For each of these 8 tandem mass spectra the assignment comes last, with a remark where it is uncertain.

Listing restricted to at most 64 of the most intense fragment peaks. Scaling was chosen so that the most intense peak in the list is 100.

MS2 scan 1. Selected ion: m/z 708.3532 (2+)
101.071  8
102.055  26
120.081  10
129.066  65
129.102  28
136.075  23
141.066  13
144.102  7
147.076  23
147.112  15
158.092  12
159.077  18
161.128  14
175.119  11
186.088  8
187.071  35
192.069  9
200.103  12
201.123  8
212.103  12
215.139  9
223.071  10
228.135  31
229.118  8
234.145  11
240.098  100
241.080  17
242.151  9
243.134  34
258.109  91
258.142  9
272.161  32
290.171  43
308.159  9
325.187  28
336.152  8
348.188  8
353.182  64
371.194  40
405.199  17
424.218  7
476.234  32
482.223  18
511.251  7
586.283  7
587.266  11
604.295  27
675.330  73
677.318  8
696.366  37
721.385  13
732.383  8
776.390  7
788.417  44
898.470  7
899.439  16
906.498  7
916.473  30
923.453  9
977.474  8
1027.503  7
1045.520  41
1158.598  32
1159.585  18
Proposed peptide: EQLEQLAQADE[Methyl]K
Estimated confidence: 90%
Neutral mass: 1414.692 Da
What each peak is: 101.071 is immonium Q | 102.055 is a1 | 129.102 is y1-H2O | 147.112 is y1 | 159.077 is int AD-CO | 187.071 is int AD | 200.103 is int AQ | 215.139 is int LE-CO | 240.098 is b2-H2O | 241.080 is b2-NH3 | 242.151 is int QL | 243.134 is int LE | 258.109 is b2 | 272.161 is y2-H2O | 290.171 is y2 | 353.182 is b3-H2O | 371.194 is b3 | 405.199 is y3 | 476.234 is y4 | 482.223 is b4-H2O | 586.283 is y5-H2O | 587.266 is y5-NH3 | 604.295 is y5 | 675.330 is y6 | 788.417 is y7 | 898.470 is y8-H2O | 899.439 is y8-NH3 | 916.473 is y8 | 923.453 is b8-NH3 | 1027.503 is y9-H2O | 1045.520 is y9 | 1158.598 is y10

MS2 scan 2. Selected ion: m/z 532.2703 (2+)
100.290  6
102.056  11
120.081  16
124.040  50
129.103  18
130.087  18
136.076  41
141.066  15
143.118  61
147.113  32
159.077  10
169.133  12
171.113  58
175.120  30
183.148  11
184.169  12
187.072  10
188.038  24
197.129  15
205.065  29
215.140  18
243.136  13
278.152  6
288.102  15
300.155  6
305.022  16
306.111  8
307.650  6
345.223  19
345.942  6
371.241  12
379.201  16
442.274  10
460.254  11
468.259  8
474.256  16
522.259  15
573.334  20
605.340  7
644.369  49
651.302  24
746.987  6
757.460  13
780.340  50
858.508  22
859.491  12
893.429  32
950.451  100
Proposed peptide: LGLEEE[Methyl]TMK
Estimated confidence: 85%
Neutral mass: 1062.526 Da
What each peak is: 102.056 is immonium E | 129.103 is y1-H2O | 130.087 is y1-NH3 | 143.118 is a2 | 147.113 is y1 | 171.113 is b2 | 215.140 is int LE-CO | 243.136 is int LE | 278.152 is y2 | 300.155 is int GLE | 379.201 is y3 | 522.259 is y4 | 651.302 is y5 | 780.340 is y6 | 893.429 is y7 | 950.451 is y8

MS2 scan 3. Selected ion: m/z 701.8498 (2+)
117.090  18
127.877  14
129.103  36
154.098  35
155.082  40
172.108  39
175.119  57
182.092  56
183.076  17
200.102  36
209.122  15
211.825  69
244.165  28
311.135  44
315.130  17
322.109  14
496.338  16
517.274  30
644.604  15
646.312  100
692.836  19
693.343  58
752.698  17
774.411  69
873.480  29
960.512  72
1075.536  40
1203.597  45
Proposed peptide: QAQDSVKEE[Methyl]AQR
Estimated confidence: 85%
Neutral mass: 1401.685 Da
What each peak is: 172.108 is a2 | 175.119 is y1 | 182.092 is b2-H2O | 183.076 is b2-NH3 | 200.102 is b2 | 311.135 is b3-NH3 | 315.130 is int AQD | 517.274 is y4 | 646.312 is y5 | 693.343 is precursor-NH3++ | 774.411 is y6 | 873.480 is y7 | 960.512 is y8 | 1075.536 is y9 | 1203.597 is y10

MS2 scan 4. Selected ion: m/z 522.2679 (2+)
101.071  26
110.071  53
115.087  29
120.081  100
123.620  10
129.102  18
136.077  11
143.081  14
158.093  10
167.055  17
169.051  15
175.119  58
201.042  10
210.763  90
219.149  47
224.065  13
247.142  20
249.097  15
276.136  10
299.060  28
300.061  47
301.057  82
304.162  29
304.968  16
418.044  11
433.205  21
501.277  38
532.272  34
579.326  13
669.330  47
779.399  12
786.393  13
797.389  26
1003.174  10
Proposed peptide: not identified
Neutral mass: 1042.521 Da

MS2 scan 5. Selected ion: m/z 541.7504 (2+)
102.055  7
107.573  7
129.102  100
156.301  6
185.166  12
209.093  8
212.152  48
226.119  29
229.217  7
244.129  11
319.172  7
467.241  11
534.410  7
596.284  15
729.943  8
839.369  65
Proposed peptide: DKNEEMFR[Methyl]
Estimated confidence: 20%
Close rivals: DKNEE[Methyl]MFR - 15%
Neutral mass: 1081.486 Da
What each peak is for the leading candidate: 102.055 is immonium E | 226.119 is b2-H2O | 244.129 is b2 | 319.172 is y2-NH3 | 467.241 is y3 | 596.284 is y4 | 839.369 is y6

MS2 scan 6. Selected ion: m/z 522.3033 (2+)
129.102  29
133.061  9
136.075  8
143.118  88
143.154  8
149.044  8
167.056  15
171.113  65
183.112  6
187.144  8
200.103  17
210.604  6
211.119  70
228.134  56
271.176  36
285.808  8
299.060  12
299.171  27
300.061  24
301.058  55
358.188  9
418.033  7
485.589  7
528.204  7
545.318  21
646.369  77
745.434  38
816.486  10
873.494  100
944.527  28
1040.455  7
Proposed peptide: VAGAVTGLWR[Methyl]
Estimated confidence: 85%
Neutral mass: 1042.592 Da
What each peak is: 143.118 is a2 | 171.113 is b2 | 200.103 is int AGA | 228.134 is b3 | 271.176 is a4 | 299.171 is b4 | 358.188 is y2-NH3 | 545.318 is y4 | 646.369 is y5 | 745.434 is y6 | 873.494 is y8 | 944.527 is y9

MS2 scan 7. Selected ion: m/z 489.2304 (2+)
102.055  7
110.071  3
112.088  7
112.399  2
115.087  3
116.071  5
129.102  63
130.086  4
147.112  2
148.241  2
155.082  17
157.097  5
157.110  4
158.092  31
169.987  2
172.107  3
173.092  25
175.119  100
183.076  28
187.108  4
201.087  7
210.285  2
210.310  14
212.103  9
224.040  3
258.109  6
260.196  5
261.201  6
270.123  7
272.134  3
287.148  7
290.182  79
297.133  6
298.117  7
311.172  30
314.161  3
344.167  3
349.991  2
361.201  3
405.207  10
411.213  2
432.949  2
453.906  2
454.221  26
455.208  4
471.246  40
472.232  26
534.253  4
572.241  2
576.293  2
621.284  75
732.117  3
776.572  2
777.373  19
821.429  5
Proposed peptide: unassigned
Neutral mass: 976.446 Da

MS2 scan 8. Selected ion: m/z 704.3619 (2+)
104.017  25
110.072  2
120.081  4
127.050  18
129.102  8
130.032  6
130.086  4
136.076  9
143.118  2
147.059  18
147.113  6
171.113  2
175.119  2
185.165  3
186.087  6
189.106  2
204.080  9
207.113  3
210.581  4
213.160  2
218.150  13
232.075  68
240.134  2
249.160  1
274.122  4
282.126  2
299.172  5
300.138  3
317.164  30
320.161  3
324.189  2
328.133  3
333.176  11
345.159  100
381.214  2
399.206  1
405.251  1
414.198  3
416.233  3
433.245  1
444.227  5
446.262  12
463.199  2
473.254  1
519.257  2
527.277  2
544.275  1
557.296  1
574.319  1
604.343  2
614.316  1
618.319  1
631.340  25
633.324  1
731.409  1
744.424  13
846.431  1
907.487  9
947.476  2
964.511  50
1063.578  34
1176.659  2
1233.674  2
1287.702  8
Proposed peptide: C[+71.0371]GIVGYIGQLDAK
Estimated confidence: 90%
Neutral mass: 1406.709 Da
What each peak is: 129.102 is y1-H2O | 130.086 is y1-NH3 | 136.076 is immonium Y | 143.118 is int GI-CO | 147.059 is a1 | 147.113 is y1 | 171.113 is int GI | 185.165 is int IV-CO | 186.087 is int GQ | 204.080 is a2 | 213.160 is int IV | 218.150 is y2 | 232.075 is b2 | 299.172 is int IGQ | 317.164 is a3 | 320.161 is int VGY | 333.176 is y3 | 345.159 is b3 | 414.198 is int GQLD | 416.233 is a4 | 433.245 is int IVGY | 444.227 is b4 | 446.262 is y4 | 557.296 is y5-NH3 | 574.319 is y5 | 614.316 is y6-NH3 | 631.340 is y6 | 744.424 is y7 | 907.487 is y8 | 947.476 is y9-NH3 | 964.511 is y9 | 1063.578 is y10 | 1176.659 is y11 | 1233.674 is y12

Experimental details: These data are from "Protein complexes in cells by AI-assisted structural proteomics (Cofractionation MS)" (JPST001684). Taxon: Bacillus subtilis subsp. subtilis str. 168. Digestion protease: trypsin. Mass spectrometer used: Q Exactive.